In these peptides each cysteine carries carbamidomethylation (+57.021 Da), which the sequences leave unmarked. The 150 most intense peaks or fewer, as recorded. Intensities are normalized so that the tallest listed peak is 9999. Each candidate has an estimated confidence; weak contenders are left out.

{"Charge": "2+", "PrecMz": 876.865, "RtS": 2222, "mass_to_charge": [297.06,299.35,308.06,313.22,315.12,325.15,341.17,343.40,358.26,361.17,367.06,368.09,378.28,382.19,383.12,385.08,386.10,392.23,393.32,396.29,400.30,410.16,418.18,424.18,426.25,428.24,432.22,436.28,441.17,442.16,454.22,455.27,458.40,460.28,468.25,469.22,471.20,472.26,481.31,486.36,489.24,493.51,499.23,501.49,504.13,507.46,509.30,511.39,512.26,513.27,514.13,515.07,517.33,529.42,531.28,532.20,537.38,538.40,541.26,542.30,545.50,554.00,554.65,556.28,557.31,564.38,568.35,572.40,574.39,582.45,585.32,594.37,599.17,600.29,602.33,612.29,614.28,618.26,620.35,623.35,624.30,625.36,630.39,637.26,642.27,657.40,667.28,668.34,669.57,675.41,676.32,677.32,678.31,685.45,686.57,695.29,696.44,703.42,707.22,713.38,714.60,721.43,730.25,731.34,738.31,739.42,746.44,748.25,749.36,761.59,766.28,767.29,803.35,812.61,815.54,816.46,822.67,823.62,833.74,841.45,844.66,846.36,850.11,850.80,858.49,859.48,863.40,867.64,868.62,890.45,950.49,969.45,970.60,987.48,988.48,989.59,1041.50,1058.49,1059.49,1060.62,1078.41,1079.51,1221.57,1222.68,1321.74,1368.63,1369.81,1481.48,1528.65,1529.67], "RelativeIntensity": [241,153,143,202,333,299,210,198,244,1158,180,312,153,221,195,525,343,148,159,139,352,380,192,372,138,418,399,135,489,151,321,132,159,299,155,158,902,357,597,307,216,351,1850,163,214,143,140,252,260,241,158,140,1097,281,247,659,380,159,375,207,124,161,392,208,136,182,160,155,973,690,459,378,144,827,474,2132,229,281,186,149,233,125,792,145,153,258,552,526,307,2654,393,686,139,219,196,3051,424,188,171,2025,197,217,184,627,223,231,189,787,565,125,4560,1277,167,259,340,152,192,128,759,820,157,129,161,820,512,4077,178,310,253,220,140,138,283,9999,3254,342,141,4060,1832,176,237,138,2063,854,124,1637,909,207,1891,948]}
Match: SHCFYAPSQNECPR
Estimated probability: 99%
Modifications: only the fixed ones
Molecular formula: C73H105N23O24S2
Calculated monoisotopic mass: 1751.7144 Da
Order not fixed by the main ion series: S1-H2, S8-Q9, N10-E11, C12-R14
Fragment assignments: 385.08 b3 | 432.22 y3 | 504.13 a4 | 532.20 b4 | 657.40 y5-H2O | 667.28 a5 | 675.41 y5 | 676.32 y5 isotope | 677.32 b5-H2O | 678.31 b5-H2O isotope | 695.29 b5 | 696.44 b5 isotope | 738.31 a6 | 748.25 b6-H2O | 766.28 b6 | 767.29 b6 isotope | 890.45 y7 | 987.48 y8 | 988.48 y8 isotope | 1058.49 y9 | 1059.49 y9 isotope | 1078.41 b9 | 1079.51 b9 isotope | 1221.57 y10 | 1222.68 y10 isotope | 1368.63 y11 | 1369.81 y11 isotope | 1528.65 y12 | 1529.67 y12 isotope

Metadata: Sample source (organism): Thermaerobacillus caldiproteolyticus. Culture supernatant after 12 h at 55°C in casein medium; proteins precipitated with TCA/acetone, denatured in guanidine-HCl, reduced, alkylated, trypsin digested, ZipTip C18 desalted; LC-MS/MS on LTQ Orbitrap Elite. The sample: strain: 1A02591; material: culture supernatant (secretome); medium: casein medium (0.3% casein, 0.2% yeast extract, artificial seawater, pH 7.5); time: 12 h growth at 55°C; extract: TCA/acetone precipitated proteins, trypsin digest; genome: JAEILW000000000. Enzyme used for proteolysis: trypsin. Fragment spectra were generated by CID and measured on LTQ Orbitrap Elite. Expect fragment mass errors of up to 0.5 m/z.